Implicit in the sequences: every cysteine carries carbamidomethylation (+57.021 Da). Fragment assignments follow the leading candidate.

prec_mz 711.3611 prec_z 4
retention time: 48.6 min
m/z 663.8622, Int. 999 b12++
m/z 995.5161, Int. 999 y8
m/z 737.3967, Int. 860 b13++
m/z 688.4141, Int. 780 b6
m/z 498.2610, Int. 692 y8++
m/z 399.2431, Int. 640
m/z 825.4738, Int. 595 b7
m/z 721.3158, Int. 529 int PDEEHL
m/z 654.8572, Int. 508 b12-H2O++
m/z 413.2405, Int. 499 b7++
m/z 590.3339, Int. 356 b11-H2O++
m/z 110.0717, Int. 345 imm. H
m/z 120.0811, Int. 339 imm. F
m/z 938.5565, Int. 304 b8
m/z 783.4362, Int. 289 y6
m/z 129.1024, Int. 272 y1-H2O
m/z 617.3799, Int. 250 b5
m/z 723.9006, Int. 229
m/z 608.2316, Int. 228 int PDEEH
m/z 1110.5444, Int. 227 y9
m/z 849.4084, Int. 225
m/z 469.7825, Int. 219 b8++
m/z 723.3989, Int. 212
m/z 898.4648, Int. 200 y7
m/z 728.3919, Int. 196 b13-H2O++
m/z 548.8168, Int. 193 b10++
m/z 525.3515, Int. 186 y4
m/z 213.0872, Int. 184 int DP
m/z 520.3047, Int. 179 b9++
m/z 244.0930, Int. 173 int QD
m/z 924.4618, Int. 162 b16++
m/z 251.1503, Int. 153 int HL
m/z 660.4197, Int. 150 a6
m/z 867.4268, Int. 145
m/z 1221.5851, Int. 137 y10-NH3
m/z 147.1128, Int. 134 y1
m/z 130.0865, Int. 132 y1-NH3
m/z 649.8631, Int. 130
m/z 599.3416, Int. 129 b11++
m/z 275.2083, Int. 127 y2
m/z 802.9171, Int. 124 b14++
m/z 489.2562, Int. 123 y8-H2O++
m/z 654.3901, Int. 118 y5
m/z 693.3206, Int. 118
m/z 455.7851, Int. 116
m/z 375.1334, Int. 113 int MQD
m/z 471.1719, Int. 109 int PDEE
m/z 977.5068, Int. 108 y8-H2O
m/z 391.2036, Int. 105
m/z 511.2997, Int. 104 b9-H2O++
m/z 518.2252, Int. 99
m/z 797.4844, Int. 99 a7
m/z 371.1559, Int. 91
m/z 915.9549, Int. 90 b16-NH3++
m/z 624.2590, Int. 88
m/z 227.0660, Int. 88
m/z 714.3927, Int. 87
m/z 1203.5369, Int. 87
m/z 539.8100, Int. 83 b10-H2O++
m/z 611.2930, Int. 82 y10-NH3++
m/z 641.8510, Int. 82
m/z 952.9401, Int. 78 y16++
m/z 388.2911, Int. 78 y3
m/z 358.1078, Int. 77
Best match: SFRILAHLTGTEFMQDPDEEHLKK [99%]
Modified residues: none
Error: +1.2 ppm
Share of listed intensity explained: 83%
Cleavages seen: 19 of 23
Protein: PDZ and LIM domain protein 7 (PDLIM7, Q9NR12)
Residues: 166-189
Order not shown by the fragments: S1-L5

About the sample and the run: The sample was obtained from Homo sapiens. Protein cleavage by trypsin. Fragmentation by HCD.